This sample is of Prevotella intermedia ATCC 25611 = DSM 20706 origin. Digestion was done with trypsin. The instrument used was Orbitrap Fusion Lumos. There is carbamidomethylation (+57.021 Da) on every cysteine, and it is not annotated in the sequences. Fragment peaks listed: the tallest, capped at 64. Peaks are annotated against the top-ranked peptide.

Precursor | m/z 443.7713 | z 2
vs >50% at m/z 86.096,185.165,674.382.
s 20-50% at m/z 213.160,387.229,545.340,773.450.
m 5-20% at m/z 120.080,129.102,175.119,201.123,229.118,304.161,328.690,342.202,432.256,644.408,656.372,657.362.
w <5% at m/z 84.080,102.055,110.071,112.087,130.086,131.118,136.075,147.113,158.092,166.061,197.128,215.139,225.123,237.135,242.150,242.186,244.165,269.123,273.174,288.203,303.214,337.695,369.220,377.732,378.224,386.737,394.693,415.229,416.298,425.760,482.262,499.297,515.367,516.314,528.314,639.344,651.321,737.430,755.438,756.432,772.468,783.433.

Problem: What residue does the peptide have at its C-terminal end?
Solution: Arginine, written R.

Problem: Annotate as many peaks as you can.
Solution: y1 +R (175.119) | y2 +E (304.161) | y3 +K (432.256) | y4 +L (545.340) | y4++ (273.174) | y5 +E (674.382) | y5++ (337.695) | y6 +V (773.450) | y6++ (387.229) | b2 +IV (213.160) | b3 +E (342.202) | y1-NH3 (158.092) | y3-NH3 (415.229) | y4-NH3 (528.314) | y5-H2O (656.372) | y5-NH3 (657.362) | y5-H2O++ (328.690) | y6-H2O (755.438) | y6-H2O++ (378.224) | a2 (185.165) | VE-CO internal (201.123) | VE internal (229.118) | LK internal (242.186) | imm K-NH3 (84.080) | imm L/I (86.096) | imm E (102.055) | imm R-NH3 (112.087)

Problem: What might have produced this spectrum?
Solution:
1) IVELKER (prob. 0.99)
Probable second peptide in the scan: LQEVLRK, charge 2, m/z 443.28; its peaks: y1 (147.113) | b2 (242.150) | y2 (303.214) | y3 (416.298) | y4 (515.367) | y5 (644.408) | y6 (772.468)